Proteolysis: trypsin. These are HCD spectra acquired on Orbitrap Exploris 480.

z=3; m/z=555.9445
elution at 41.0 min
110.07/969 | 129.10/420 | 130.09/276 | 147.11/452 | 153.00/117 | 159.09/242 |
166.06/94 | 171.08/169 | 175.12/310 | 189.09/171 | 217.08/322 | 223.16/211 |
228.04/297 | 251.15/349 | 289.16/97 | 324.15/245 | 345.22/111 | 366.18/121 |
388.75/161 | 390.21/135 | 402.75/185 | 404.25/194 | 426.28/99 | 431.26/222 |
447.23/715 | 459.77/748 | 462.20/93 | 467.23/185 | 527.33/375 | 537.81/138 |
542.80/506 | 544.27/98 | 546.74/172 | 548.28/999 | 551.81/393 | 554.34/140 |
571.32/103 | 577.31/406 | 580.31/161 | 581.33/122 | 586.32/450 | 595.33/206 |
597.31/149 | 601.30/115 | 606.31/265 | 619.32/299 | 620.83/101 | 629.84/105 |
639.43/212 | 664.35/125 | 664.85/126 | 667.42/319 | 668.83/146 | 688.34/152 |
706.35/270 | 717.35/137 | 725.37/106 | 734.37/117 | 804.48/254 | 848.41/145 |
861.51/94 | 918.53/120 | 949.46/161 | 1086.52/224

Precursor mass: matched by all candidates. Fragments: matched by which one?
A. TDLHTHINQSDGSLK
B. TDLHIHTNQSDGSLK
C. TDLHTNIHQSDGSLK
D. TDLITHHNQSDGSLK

B, sequence TDLHIHTNQSDGSLK. The counts of b and y ions that match are 9 for A, 12 for B, 8 for C and 8 for D.

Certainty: 0.99
Annotated peaks:
110.07 → imm H
147.11 → y1
129.10 → y1-H2O
217.08 → b2
130.09 → y1-NH3
606.31 → y6
1086.52 → y10
404.25 → y4
467.23 → b4
189.09 → a2
580.31 → b5
949.46 → y9
668.83 → y12++
848.41 → y8
366.18 → DLH internal
734.37 → y7
725.37 → y13++